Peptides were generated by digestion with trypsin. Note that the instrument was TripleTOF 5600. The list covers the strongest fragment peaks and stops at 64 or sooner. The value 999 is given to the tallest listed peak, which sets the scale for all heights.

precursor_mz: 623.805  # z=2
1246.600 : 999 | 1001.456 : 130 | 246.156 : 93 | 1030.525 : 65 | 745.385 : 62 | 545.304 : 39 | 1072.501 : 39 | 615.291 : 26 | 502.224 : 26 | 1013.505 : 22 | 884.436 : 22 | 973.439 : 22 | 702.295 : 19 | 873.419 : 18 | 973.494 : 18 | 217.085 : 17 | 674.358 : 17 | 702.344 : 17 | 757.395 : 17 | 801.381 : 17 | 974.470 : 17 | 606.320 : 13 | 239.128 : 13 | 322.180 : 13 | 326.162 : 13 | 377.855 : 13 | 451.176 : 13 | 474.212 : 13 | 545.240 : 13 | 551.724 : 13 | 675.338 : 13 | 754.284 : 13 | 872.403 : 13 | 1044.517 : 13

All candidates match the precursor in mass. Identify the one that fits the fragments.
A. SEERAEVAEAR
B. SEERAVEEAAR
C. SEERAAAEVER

Chosen: A (SEERAEVAEAR).

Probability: 0.99
Peaks accounted for: b2 217.085, y2 246.156, b4 502.224, y5 545.304, parent-NH3++ 615.291, y6 674.358, b6 702.295, y7 745.385, b7 801.381, b8 872.403, b9 1001.456, y9-NH3 1013.505, y9 1030.525, b10 1072.501, parent 1246.600